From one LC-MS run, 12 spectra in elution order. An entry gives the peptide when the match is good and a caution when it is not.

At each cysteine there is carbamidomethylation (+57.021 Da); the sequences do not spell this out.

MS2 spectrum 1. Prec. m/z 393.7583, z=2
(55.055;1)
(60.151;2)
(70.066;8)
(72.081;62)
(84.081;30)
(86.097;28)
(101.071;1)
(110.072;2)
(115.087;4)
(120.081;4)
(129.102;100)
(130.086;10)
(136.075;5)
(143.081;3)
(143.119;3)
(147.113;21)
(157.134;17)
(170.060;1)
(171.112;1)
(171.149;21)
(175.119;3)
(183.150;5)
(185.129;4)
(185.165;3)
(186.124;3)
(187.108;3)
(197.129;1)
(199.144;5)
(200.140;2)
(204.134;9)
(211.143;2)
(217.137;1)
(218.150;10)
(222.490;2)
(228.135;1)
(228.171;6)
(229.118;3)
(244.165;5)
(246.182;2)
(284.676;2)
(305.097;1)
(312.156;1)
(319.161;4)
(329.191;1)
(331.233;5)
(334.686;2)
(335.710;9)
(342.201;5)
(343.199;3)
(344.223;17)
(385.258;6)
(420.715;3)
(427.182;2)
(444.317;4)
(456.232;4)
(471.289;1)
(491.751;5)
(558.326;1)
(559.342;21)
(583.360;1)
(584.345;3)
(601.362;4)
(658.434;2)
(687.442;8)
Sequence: VKDLLAK
Probability correct: 90%
Competing matches: none
Cleavages seen: 6 of 6 | Source protein: Heat shock 70 kDa protein cognate 5 (PSYICH_LOCUS1423, A0A9P0G7L8) | Residues whose order the peaks leave open: none
Marked peaks:
(55.055;1) (?)
(60.151;2) (?)
(70.066;8) (?)
(72.081;62) (Imm-V)
(84.081;30) (Imm-K-NH3)
(86.097;28) (Imm-L/I)
(101.071;1) (?)
(110.072;2) (?)
(115.087;4) (?)
(120.081;4) (?)
(129.102;100) (y1-H2O)
(130.086;10) (y1-NH3)
(136.075;5) (?)
(143.081;3) (?)
(143.119;3) (?)
(147.113;21) (y1)
(157.134;17) (int(LA-CO))
(170.060;1) (?)
(171.112;1) (?)
(171.149;21) (?)
(175.119;3) (?)
(183.150;5) (?)
(185.129;4) (int(LA))
(185.165;3) (?)
(186.124;3) (?)
(187.108;3) (?)
(197.129;1) (?)
(199.144;5) (?)
(200.140;2) (y2-H2O)
(204.134;9) (?)
(211.143;2) (b2-NH3)
(217.137;1) (?)
(218.150;10) (y2)
(222.490;2) (?)
(228.135;1) (?)
(228.171;6) (b2)
(229.118;3) (int(DL))
(244.165;5) (?)
(246.182;2) (?)
(284.676;2) (?)
(305.097;1) (?)
(312.156;1) (?)
(319.161;4) (?)
(329.191;1) (?)
(331.233;5) (y3)
(334.686;2) (?)
(335.710;9) (y6-NH3^2+)
(342.201;5) (int(DLL))
(343.199;3) (b3)
(344.223;17) (y6^2+)
(385.258;6) (?)
(420.715;3) (?)
(427.182;2) (?)
(444.317;4) (y4)
(456.232;4) (?)
(471.289;1) (?)
(491.751;5) (?)
(558.326;1) (?)
(559.342;21) (y5)
(583.360;1) (?)
(584.345;3) (?)
(601.362;4) (?)
(658.434;2) (?)
(687.442;8) (y6)

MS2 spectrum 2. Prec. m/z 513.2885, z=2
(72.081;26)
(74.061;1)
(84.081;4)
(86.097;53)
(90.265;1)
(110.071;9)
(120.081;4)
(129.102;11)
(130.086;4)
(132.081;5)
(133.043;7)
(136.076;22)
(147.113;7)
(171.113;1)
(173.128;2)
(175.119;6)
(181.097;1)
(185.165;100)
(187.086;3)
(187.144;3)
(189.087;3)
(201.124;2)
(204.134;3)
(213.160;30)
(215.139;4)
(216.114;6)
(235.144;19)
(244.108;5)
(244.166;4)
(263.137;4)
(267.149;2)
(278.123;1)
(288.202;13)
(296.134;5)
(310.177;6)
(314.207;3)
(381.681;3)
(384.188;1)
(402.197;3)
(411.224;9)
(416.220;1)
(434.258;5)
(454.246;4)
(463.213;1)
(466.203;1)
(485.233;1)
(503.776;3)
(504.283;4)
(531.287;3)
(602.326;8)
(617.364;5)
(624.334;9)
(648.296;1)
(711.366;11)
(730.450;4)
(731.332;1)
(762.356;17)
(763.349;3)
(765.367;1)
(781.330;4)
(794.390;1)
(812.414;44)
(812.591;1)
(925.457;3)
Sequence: VITSGGVTYK with an M+1 precursor
Probability correct: 80%
Competing matches: none
Marked peaks:
(72.081;26) (Imm-V)
(74.061;1) (Imm-T)
(84.081;4) (Imm-K-NH3)
(86.097;53) (Imm-L/I)
(90.265;1) (?)
(110.071;9) (?)
(120.081;4) (?)
(129.102;11) (y1-H2O)
(130.086;4) (y1-NH3)
(132.081;5) (?)
(133.043;7) (?)
(136.076;22) (Imm-Y)
(147.113;7) (y1)
(171.113;1) (?)
(173.128;2) (int(VT-CO))
(175.119;6) (?)
(181.097;1) (?)
(185.165;100) (a2)
(187.086;3) (?)
(187.144;3) (int(IT-CO))
(189.087;3) (int(TS))
(201.124;2) (int(VT))
(204.134;3) (?)
(213.160;30) (b2)
(215.139;4) (int(IT))
(216.114;6) (?)
(235.144;19) (?)
(244.108;5) (?)
(244.166;4) (?)
(263.137;4) (?)
(267.149;2) (?)
(278.123;1) (?)
(288.202;13) (?)
(296.134;5) (?)
(310.177;6) (y2)
(314.207;3) (b3)
(381.681;3) (?)
(384.188;1) (?)
(402.197;3) (?)
(411.224;9) (y3)
(416.220;1) (?)
(434.258;5) (?)
(454.246;4) (y9-H2O^2+)
(463.213;1) (?)
(466.203;1) (?)
(485.233;1) (?)
(503.776;3) (precursor-H2O^2+)
(504.283;4) (?)
(531.287;3) (?)
(602.326;8) (?)
(617.364;5) (?)
(624.334;9) (y6)
(648.296;1) (?)
(711.366;11) (y7)
(730.450;4) (?)
(731.332;1) (?)
(762.356;17) (?)
(763.349;3) (?)
(765.367;1) (?)
(781.330;4) (?)
(794.390;1) (?)
(812.414;44) (y8)
(812.591;1) (?)
(925.457;3) (?)

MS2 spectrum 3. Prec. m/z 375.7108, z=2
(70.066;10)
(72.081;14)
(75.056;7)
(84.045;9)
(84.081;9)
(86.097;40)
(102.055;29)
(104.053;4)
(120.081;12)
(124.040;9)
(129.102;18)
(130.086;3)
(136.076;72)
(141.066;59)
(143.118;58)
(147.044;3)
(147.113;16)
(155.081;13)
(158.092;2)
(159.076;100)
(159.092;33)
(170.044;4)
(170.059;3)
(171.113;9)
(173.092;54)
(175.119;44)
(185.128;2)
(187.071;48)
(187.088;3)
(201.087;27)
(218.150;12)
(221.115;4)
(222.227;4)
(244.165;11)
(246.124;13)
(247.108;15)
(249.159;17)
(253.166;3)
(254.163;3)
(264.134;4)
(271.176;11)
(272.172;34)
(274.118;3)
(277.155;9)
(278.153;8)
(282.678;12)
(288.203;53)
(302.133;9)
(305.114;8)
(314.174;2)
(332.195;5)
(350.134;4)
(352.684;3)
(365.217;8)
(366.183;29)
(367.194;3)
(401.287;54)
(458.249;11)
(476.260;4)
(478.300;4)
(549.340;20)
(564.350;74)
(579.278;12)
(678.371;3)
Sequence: no peptide assigned

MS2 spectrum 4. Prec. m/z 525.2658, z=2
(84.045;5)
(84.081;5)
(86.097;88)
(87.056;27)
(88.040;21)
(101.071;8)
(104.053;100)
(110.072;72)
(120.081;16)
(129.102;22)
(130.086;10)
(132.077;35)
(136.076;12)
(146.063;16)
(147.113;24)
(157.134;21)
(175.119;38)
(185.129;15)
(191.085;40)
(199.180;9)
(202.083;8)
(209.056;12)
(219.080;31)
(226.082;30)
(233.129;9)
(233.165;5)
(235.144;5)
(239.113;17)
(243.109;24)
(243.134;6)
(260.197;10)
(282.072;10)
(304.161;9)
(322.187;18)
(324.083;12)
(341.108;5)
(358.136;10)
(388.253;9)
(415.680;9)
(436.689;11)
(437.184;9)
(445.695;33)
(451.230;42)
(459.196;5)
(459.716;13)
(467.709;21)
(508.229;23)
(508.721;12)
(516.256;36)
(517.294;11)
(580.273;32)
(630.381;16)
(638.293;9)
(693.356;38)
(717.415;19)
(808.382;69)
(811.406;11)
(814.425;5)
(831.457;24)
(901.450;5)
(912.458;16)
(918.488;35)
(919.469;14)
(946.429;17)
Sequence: MSNSLEQLK
Probability correct: 90%
Competing matches: none
Cleavages seen: 8 of 8 | Source protein: Transaldolase (PSYICH_LOCUS2941, A0A9P0CM88) | Residues whose order the peaks leave open: none
Marked peaks:
(84.045;5) (Imm-E-H2O)
(84.081;5) (Imm-K-NH3)
(86.097;88) (Imm-L/I)
(87.056;27) (Imm-N)
(88.040;21) (?)
(101.071;8) (Imm-Q)
(104.053;100) (Imm-M)
(110.072;72) (?)
(120.081;16) (?)
(129.102;22) (y1-H2O)
(130.086;10) (y1-NH3)
(132.077;35) (?)
(136.076;12) (?)
(146.063;16) (?)
(147.113;24) (y1)
(157.134;21) (?)
(175.119;38) (?)
(185.129;15) (?)
(191.085;40) (a2)
(199.180;9) (?)
(202.083;8) (?)
(209.056;12) (?)
(219.080;31) (b2)
(226.082;30) (?)
(233.129;9) (?)
(233.165;5) (?)
(235.144;5) (?)
(239.113;17) (?)
(243.109;24) (?)
(243.134;6) (?)
(260.197;10) (y2)
(282.072;10) (?)
(304.161;9) (?)
(322.187;18) (?)
(324.083;12) (?)
(341.108;5) (?)
(358.136;10) (?)
(388.253;9) (y3)
(415.680;9) (?)
(436.689;11) (?)
(437.184;9) (?)
(445.695;33) (?)
(451.230;42) (y8-NH3^2+)
(459.196;5) (?)
(459.716;13) (?)
(467.709;21) (?)
(508.229;23) (?)
(508.721;12) (?)
(516.256;36) (precursor-H2O^2+)
(517.294;11) (y4)
(580.273;32) (?)
(630.381;16) (y5)
(638.293;9) (?)
(693.356;38) (?)
(717.415;19) (y6)
(808.382;69) (?)
(811.406;11) (?)
(814.425;5) (y7-NH3)
(831.457;24) (y7)
(901.450;5) (?)
(912.458;16) (?)
(918.488;35) (y8)
(919.469;14) (?)
(946.429;17) (?)
Likely interfering peptide: NQDLEFER (2+), giving 175.119: y1, 243.109: b2, 304.161: y2, 358.136: b3, 580.273: y4, 693.356: y5, 808.382: y6

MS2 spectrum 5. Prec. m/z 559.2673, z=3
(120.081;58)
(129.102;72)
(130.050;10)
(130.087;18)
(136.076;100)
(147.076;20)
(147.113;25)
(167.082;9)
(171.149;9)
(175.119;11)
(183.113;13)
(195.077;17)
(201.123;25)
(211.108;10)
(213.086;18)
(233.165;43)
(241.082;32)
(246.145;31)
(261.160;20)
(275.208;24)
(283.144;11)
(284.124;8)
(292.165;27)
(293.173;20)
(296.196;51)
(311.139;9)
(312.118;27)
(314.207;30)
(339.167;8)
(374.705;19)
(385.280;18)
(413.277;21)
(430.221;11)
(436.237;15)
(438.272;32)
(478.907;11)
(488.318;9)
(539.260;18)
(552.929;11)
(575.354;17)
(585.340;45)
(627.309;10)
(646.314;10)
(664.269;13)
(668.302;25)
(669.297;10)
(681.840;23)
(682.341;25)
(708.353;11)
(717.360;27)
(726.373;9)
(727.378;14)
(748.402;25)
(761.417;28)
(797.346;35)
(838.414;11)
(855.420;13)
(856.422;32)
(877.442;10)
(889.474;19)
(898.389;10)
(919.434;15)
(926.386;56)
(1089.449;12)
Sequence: not identified

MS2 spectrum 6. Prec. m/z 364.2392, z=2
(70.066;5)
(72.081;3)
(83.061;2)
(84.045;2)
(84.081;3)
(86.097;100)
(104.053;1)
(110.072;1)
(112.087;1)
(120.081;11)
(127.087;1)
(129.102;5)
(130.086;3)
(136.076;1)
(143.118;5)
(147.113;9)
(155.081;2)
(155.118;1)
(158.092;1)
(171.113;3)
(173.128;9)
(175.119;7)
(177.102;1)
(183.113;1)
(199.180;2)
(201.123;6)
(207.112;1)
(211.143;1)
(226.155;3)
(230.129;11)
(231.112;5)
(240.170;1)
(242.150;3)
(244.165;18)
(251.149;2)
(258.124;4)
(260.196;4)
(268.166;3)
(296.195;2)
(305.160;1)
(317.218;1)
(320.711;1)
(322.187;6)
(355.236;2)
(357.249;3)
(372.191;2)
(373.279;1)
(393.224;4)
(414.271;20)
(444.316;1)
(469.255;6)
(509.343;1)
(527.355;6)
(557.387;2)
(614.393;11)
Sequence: LSLPGIK
Probability correct: 95%
Competing matches: none
Cleavages seen: 6 of 6 | Source protein: Eukaryotic translation initiation factor 3 subunit D (PSYICH_LOCUS6663, A0A9P0CMT1) | Residues whose order the peaks leave open: none
Marked peaks:
(70.066;5) (Imm-P)
(72.081;3) (?)
(83.061;2) (?)
(84.045;2) (?)
(84.081;3) (Imm-K-NH3)
(86.097;100) (Imm-L/I)
(104.053;1) (?)
(110.072;1) (?)
(112.087;1) (?)
(120.081;11) (?)
(127.087;1) (int(PG-CO))
(129.102;5) (y1-H2O)
(130.086;3) (y1-NH3)
(136.076;1) (?)
(143.118;5) (int(GI-CO))
(147.113;9) (y1)
(155.081;2) (int(PG))
(155.118;1) (?)
(158.092;1) (?)
(171.113;3) (int(GI))
(173.128;9) (a2)
(175.119;7) (?)
(177.102;1) (?)
(183.113;1) (b2-H2O)
(199.180;2) (?)
(201.123;6) (b2)
(207.112;1) (?)
(211.143;1) (int(LP))
(226.155;3) (?)
(230.129;11) (?)
(231.112;5) (?)
(240.170;1) (?)
(242.150;3) (?)
(244.165;18) (?)
(251.149;2) (?)
(258.124;4) (?)
(260.196;4) (y2)
(268.166;3) (int(LPG))
(296.195;2) (b3-H2O)
(305.160;1) (?)
(317.218;1) (y3)
(320.711;1) (?)
(322.187;6) (?)
(355.236;2) (precursor-H2O^2+)
(357.249;3) (?)
(372.191;2) (?)
(373.279;1) (?)
(393.224;4) (?)
(414.271;20) (y4)
(444.316;1) (?)
(469.255;6) (?)
(509.343;1) (?)
(527.355;6) (y5)
(557.387;2) (?)
(614.393;11) (y6)

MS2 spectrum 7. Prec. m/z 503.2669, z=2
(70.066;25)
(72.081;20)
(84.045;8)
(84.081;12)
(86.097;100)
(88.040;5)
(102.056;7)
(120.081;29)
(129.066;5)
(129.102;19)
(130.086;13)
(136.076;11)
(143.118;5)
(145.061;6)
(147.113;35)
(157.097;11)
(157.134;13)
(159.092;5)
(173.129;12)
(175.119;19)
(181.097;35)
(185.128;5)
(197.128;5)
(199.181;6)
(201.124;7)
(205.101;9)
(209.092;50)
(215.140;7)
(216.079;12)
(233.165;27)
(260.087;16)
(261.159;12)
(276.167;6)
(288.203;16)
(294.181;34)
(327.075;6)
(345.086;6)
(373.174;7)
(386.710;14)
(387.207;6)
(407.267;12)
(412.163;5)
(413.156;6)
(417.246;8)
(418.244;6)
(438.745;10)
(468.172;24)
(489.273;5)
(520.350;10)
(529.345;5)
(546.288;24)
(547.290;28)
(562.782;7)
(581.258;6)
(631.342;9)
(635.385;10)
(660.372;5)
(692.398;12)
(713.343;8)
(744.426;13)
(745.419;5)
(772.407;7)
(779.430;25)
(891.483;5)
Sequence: EPSGDLLFK
Probability correct: 99%
Competing matches: none
Cleavages seen: 7 of 8 | Source protein: Moesin/ezrin/radixin homolog 1 (PSYICH_LOCUS12471, A0A9P0D1A4) | Residues whose order the peaks leave open: G4-D5
Marked peaks:
(70.066;25) (Imm-P)
(72.081;20) (?)
(84.045;8) (Imm-E-H2O)
(84.081;12) (Imm-K-NH3)
(86.097;100) (Imm-L/I)
(88.040;5) (Imm-D)
(102.056;7) (a1)
(120.081;29) (Imm-F)
(129.066;5) (?)
(129.102;19) (y1-H2O)
(130.086;13) (y1-NH3)
(136.076;11) (?)
(143.118;5) (?)
(145.061;6) (int(SG))
(147.113;35) (y1)
(157.097;11) (?)
(157.134;13) (?)
(159.092;5) (?)
(173.129;12) (?)
(175.119;19) (?)
(181.097;35) (?)
(185.128;5) (?)
(197.128;5) (?)
(199.181;6) (?)
(201.124;7) (?)
(205.101;9) (?)
(209.092;50) (b2-H2O)
(215.140;7) (?)
(216.079;12) (?)
(233.165;27) (int(LF-CO))
(260.087;16) (int(SGD))
(261.159;12) (int(LF))
(276.167;6) (?)
(288.203;16) (?)
(294.181;34) (y2)
(327.075;6) (?)
(345.086;6) (?)
(373.174;7) (int(SGDL))
(386.710;14) (?)
(387.207;6) (?)
(407.267;12) (y3)
(412.163;5) (?)
(413.156;6) (?)
(417.246;8) (?)
(418.244;6) (?)
(438.745;10) (y8^2+)
(468.172;24) (b5-H2O)
(489.273;5) (int(DLLF))
(520.350;10) (y4)
(529.345;5) (?)
(546.288;24) (?)
(547.290;28) (?)
(562.782;7) (?)
(581.258;6) (b6-H2O)
(631.342;9) (?)
(635.385;10) (?)
(660.372;5) (?)
(692.398;12) (y6)
(713.343;8) (?)
(744.426;13) (?)
(745.419;5) (?)
(772.407;7) (?)
(779.430;25) (y7)
(891.483;5) (?)

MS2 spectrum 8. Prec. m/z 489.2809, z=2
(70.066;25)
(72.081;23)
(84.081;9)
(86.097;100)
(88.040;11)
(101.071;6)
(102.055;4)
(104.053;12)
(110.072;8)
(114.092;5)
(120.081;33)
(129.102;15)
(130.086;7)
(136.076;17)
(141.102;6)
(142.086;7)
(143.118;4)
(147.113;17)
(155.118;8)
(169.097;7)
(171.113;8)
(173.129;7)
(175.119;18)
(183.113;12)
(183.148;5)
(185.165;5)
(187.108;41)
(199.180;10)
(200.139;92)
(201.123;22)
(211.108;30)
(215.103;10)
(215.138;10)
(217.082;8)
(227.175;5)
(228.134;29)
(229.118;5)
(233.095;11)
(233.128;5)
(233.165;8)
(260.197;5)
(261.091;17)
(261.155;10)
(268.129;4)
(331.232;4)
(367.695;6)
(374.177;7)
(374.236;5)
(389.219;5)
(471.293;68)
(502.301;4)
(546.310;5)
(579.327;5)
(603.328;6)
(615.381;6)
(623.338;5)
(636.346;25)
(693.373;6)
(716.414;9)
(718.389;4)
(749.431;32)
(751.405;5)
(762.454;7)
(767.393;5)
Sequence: unassigned

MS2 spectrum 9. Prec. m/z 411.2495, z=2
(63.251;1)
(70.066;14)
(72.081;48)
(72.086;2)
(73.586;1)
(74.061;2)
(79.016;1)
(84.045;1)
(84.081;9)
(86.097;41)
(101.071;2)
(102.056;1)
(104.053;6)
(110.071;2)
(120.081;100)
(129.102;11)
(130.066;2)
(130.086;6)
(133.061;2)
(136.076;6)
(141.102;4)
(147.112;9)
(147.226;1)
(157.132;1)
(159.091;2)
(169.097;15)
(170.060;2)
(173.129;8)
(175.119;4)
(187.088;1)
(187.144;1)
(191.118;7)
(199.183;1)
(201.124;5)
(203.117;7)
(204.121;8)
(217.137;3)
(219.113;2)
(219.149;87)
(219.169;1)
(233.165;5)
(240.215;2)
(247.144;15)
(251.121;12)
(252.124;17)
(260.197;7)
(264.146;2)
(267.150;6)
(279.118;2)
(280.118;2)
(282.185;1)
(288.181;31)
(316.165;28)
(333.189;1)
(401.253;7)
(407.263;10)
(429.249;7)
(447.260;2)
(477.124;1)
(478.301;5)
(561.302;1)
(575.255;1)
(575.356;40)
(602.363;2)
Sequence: VFPAFLK
Probability correct: 75%
Competing matches: none
Marked peaks:
(63.251;1) (?)
(70.066;14) (Imm-P)
(72.081;48) (Imm-V)
(72.086;2) (?)
(73.586;1) (?)
(74.061;2) (?)
(79.016;1) (?)
(84.045;1) (?)
(84.081;9) (Imm-K-NH3)
(86.097;41) (Imm-L/I)
(101.071;2) (?)
(102.056;1) (?)
(104.053;6) (?)
(110.071;2) (?)
(120.081;100) (Imm-F)
(129.102;11) (y1-H2O)
(130.066;2) (?)
(130.086;6) (y1-NH3)
(133.061;2) (?)
(136.076;6) (?)
(141.102;4) (int(PA-CO))
(147.112;9) (y1)
(147.226;1) (?)
(157.132;1) (?)
(159.091;2) (?)
(169.097;15) (int(PA))
(170.060;2) (?)
(173.129;8) (?)
(175.119;4) (?)
(187.088;1) (?)
(187.144;1) (?)
(191.118;7) (int(AF-CO))
(199.183;1) (?)
(201.124;5) (?)
(203.117;7) (?)
(204.121;8) (?)
(217.137;3) (?)
(219.113;2) (int(AF))
(219.149;87) (a2)
(219.169;1) (?)
(233.165;5) (?)
(240.215;2) (?)
(247.144;15) (b2)
(251.121;12) (?)
(252.124;17) (?)
(260.197;7) (y2)
(264.146;2) (?)
(267.150;6) (?)
(279.118;2) (?)
(280.118;2) (?)
(282.185;1) (?)
(288.181;31) (y5^2+)
(316.165;28) (int(FPA))
(333.189;1) (?)
(401.253;7) (?)
(407.263;10) (y3)
(429.249;7) (int(PAFL))
(447.260;2) (?)
(477.124;1) (?)
(478.301;5) (y4)
(561.302;1) (?)
(575.255;1) (?)
(575.356;40) (y5)
(602.363;2) (?)

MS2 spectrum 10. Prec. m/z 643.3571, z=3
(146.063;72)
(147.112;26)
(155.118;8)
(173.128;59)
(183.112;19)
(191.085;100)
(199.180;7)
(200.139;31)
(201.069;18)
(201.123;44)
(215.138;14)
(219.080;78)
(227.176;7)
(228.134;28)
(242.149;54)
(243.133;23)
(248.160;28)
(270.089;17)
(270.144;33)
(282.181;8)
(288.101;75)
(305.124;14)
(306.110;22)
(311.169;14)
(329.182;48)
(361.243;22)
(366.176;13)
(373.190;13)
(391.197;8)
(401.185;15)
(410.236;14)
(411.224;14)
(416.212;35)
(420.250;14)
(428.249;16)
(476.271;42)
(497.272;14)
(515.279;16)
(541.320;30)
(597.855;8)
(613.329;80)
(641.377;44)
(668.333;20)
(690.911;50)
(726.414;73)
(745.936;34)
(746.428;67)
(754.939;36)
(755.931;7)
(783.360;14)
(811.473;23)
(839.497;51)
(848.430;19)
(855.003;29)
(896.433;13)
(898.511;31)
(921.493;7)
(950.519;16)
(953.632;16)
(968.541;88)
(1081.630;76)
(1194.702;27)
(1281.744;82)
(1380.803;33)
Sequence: no peptide assigned

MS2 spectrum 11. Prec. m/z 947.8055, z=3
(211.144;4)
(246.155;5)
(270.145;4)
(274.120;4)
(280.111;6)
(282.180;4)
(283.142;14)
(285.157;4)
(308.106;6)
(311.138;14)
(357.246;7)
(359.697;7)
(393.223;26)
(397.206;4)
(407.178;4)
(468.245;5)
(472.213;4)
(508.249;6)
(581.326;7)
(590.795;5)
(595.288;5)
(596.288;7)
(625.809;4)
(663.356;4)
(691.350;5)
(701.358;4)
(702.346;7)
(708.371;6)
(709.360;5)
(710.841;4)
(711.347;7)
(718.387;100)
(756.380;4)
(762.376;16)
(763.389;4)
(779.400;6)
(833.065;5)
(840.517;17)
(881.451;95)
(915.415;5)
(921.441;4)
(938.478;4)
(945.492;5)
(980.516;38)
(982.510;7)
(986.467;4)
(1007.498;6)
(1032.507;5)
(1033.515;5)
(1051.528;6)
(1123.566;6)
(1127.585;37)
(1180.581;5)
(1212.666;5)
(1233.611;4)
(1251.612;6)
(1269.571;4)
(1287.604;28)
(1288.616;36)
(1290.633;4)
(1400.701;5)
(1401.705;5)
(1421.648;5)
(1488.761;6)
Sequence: none found
Some peaks fit a peptide that may have been co-isolated: YFLGNLASGGAAGATSLCFVYPLDFAR (3+), giving 246.155: y2, 311.138: b2, 393.223: y3, 508.249: y4, 595.288: b5, 708.371: b6, 718.387: y6, 881.451: y7, 980.516: y8, 1051.528: b11, 1127.585: y9, 1400.701: y11

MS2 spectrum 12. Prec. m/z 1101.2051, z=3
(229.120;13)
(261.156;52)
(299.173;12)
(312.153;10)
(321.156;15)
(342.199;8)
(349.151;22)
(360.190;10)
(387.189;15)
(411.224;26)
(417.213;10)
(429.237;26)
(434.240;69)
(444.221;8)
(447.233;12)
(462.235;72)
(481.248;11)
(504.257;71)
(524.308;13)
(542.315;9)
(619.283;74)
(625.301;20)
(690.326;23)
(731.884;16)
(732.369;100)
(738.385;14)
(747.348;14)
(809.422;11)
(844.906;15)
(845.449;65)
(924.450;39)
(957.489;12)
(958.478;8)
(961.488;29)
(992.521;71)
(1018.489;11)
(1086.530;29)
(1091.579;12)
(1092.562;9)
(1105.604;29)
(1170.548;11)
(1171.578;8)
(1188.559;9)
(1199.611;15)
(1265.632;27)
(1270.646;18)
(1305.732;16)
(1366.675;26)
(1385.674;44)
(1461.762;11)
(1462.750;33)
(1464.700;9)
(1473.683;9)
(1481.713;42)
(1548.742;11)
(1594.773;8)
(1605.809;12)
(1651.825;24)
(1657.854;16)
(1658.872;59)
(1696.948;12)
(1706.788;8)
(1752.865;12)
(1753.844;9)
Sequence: unassigned

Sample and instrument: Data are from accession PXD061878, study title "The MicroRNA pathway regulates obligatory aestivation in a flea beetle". Biological source: Psylliodes chrysocephalus. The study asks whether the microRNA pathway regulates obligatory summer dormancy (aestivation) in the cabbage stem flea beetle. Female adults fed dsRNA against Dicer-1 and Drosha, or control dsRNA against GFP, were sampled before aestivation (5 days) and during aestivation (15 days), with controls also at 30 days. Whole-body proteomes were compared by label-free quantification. Cleaved with trypsin. Spectra were recorded on Q Exactive using HCD fragmentation.